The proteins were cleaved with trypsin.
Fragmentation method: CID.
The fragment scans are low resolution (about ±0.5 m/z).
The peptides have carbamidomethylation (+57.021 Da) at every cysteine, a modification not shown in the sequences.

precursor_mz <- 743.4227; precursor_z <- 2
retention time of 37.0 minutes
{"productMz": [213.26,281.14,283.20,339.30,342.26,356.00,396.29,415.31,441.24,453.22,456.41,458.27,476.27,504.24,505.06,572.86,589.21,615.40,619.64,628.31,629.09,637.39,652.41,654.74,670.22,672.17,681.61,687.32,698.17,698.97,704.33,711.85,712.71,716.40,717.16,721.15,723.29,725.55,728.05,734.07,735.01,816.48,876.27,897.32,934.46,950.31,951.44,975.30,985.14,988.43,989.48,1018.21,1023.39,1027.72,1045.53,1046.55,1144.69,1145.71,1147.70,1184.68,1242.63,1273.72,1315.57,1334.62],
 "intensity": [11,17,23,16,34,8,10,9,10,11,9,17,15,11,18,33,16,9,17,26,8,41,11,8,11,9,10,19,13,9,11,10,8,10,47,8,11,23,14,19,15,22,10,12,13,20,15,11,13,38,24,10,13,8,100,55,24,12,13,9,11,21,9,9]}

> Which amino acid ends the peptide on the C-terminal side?
K = lysine.

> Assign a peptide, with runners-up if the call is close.
LVEVGGDVQLHSVK(+6) [0.99]

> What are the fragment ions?
b2	213.26
y3	339.30
b3	342.26
b4	441.24
y4-H2O	458.27
y4	476.27
y11++	572.86
y5	589.21
y12++	637.39
b7-H2O	652.41
b7	670.22
y6	717.16
y7	816.48
b9	897.32
y9	988.43
y9 M+1	989.48
y10	1045.53
y10 M+1	1046.55
y11	1144.69
y11 M+1	1145.71
b11	1147.70
y12	1273.72
b13-H2O	1315.57

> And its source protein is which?
Galectin (Lgals7, Q9CRB1), residues 121 to 134.

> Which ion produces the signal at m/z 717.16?
The ion y6 gives the peak at m/z 717.16; it corresponds to the last 6 residues (QLHSVK), charge 1+.

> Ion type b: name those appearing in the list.
b2, b3, b4, b7, b9 and b11.

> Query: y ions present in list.
y3, y4, y5, y6, y7, y9, y10, y11 and y12.